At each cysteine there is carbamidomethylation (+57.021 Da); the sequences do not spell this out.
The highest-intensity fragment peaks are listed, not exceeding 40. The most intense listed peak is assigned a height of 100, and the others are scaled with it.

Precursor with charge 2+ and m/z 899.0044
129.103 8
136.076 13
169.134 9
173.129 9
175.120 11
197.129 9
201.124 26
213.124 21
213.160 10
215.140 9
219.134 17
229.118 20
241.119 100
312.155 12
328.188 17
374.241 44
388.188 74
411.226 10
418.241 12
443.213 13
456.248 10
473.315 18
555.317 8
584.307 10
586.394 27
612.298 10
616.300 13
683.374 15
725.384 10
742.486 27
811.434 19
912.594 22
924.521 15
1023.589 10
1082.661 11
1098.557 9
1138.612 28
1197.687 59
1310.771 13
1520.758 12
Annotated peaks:
- 219.134: y2
- 555.317: b6
- 683.374: b7
- 811.434: b9
- 924.521: b10
- 1023.589: b11
- 1138.612: b12
- 201.124: y2-H2O
Ranking:
1. VVGDALQGALVDLVDLSL (prob. 0.90)
Modified residues: none
Intensity explained: 18%
Cleavages seen: 7 of 17
Protein's organism: Streptomyces rimosus
Peptide ends: one end was not made by the enzyme
Residues whose order the peaks leave open: V1-L6, G8-A9, L13-L16, S17-L18

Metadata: Taxon: Streptomyces rimosus subsp. rimosus. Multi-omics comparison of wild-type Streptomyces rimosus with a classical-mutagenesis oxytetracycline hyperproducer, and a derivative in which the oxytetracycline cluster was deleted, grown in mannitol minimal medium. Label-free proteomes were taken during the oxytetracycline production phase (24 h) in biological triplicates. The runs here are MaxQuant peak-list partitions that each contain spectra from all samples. Experimental condition: material: cells. The digestion used trypsin. Instrument of acquisition: Q Exactive HF. Fragments with a clear isotope pattern were recalculated as singly charged ions.